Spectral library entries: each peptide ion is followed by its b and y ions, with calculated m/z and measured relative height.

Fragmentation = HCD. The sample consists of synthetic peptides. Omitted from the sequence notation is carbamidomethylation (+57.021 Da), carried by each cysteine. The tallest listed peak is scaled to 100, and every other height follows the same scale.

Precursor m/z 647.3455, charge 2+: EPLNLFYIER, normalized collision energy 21
[175.119]=9 <y1>
[227.103]=2 <b2>
[304.162]=27 <y2>
[340.187]=2 <b3>
[417.246]=34 <y3>
[454.230]=2 <b4>
[477.756]=4 <y7++>
[534.298]=14 <y8++>
[567.314]=4 <b5>
[580.309]=75 <y4>
[582.824]=9 <y9++>
[714.382]=2 <b6>
[727.377]=100 <y5>
[840.461]=26 <y6>
[954.504]=18 <y7>
[1067.588]=5 <y8>

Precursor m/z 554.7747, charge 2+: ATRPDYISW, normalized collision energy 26
[205.097]=60 <y1>
[292.129]=99 <y2>
[329.193]=5 <b3>
[352.672]=1 <b6++>
[405.213]=2 <y3>
[409.214]=3 <b7++>
[452.730]=11 <b8++>
[541.273]=9 <b5>
[704.336]=31 <b6>
[780.356]=1 <y6>
[817.420]=100 <b7>
[904.452]=63 <b8>

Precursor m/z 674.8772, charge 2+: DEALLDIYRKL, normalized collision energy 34
[245.077]=79 <b2>
[260.197]=4 <y2>
[316.114]=100 <b3>
[404.240]=2 <y6++>
[416.298]=6 <y3>
[429.198]=18 <b4>
[460.782]=8 <y7++>
[517.324]=6 <y8++>
[542.282]=2 <b5>
[552.842]=6 <y9++>
[579.361]=16 <y4>
[617.364]=1 <y10++>
[657.309]=2 <b6>
[692.445]=27 <y5>
[807.472]=62 <y6>
[920.556]=60 <y7>
[1033.641]=19 <y8>
[1089.557]=1 <b9>
[1104.678]=12 <y9>

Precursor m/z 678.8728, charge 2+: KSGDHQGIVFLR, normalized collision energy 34
[175.119]=54 <y1>
[216.134]=4 <b2>
[273.156]=2 <b3>
[288.203]=10 <y2>
[388.183]=29 <b4>
[412.206]=3 <b8++>
[435.271]=19 <y3>
[461.741]=4 <b9++>
[485.285]=29 <y8++>
[525.242]=15 <b5>
[534.340]=25 <y4>
[535.275]=3 <b10++>
[542.799]=4 <y9++>
[571.309]=22 <y10++>
[591.817]=2 <b11++>
[614.825]=58 <y11++>
[647.424]=9 <y5>
[653.300]=11 <b6>
[704.445]=100 <y6>
[710.322]=4 <b7>
[823.406]=9 <b8>
[832.504]=70 <y7>
[922.474]=8 <b9>
[969.563]=51 <y8>
[1069.542]=4 <b10>
[1084.590]=5 <y9>
[1141.611]=13 <y10>
[1182.627]=3 <b11>
[1228.643]=22 <y11>

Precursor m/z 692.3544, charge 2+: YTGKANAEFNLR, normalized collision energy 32
[175.119]=16 <y1>
[265.118]=13 <b2>
[288.203]=5 <y2>
[402.246]=6 <y3>
[432.222]=5 <y7++>
[450.235]=7 <b4>
[521.272]=15 <b5>
[531.788]=24 <y9++>
[549.314]=21 <y4>
[560.299]=37 <y10++>
[605.299]=6 <b11++>
[610.823]=29 <y11++>
[635.315]=4 <b6>
[678.357]=25 <y5>
[706.352]=2 <b7>
[749.394]=30 <y6>
[835.394]=1 <b8>
[863.437]=63 <y7>
[934.474]=100 <y8>
[982.463]=1 <b9>
[1062.569]=6 <y9>
[1119.591]=31 <y10>
[1220.638]=3 <y11>

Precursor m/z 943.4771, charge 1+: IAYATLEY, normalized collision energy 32
[182.081]=14 <y1>
[185.128]=52 <b2>
[311.124]=21 <y2>
[348.192]=100 <b3>
[419.229]=46 <b4>
[520.277]=62 <b5>
[525.255]=11 <y4>
[633.361]=21 <b6>